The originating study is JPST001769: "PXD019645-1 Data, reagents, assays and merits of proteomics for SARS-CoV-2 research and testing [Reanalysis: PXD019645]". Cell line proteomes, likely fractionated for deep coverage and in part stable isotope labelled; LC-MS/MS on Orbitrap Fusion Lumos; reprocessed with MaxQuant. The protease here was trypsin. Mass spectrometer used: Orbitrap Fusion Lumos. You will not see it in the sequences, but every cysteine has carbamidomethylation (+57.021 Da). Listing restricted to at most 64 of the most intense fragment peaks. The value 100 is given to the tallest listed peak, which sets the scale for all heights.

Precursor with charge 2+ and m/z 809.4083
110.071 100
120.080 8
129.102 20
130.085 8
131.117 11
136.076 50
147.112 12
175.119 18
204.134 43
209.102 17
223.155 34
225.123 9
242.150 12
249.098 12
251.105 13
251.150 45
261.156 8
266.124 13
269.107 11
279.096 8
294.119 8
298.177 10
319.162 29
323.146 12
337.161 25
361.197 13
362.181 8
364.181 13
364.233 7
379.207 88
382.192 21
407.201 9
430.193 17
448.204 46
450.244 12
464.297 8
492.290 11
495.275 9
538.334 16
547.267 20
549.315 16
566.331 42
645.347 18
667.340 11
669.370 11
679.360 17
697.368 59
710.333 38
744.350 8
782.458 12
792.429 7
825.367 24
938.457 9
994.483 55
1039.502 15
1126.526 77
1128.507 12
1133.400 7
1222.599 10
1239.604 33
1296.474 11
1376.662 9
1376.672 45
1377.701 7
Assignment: IQHLSTIDYVEDGK 0.99
Monoisotopic mass: 1616.8046 Da; Share of listed intensity explained: 62%; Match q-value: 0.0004; Measured neutral mass: 1616.802 Da
Explained peaks:
110.071 100 imm. H
120.080 8 ?
129.102 20 y1-H2O
130.085 8 y1-NH3
131.117 11 ?
136.076 50 imm. Y
147.112 12 y1
175.119 18 ?
204.134 43 y2
209.102 17 ?
223.155 34 HL-CO internal
225.123 9 b2-NH3
242.150 12 b2
249.098 12 ?
251.105 13 DY-CO internal
251.150 45 HL internal
261.156 8 ?
266.124 13 QH internal
269.107 11 ?
279.096 8 DY internal
294.119 8 ?
298.177 10 ?
319.162 29 y3
323.146 12 ?
337.161 25 ?
361.197 13 b3-H2O
362.181 8 b3-NH3
364.181 13 ?
364.233 7 ?
379.207 88 b3
382.192 21 ?
407.201 9 ?
430.193 17 y4-H2O
448.204 46 y4
450.244 12 ?
464.297 8 a4
492.290 11 b4
495.275 9 ?
538.334 16 ?
547.267 20 y5
549.315 16 ?
566.331 42 ?
645.347 18 ?
667.340 11 ?
669.370 11 ?
679.360 17 ?
697.368 59 ?
710.333 38 y6
744.350 8 y13-NH3²⁺
782.458 12 ?
792.429 7 ?
825.367 24 y7
938.457 9 y8
994.483 55 ?
1039.502 15 y9
1126.526 77 y10
1128.507 12 ?
1133.400 7 ?
1222.599 10 y11-NH3
1239.604 33 y11
1296.474 11 ?
1376.662 9 ?
1376.672 45 y12
1377.701 7 ?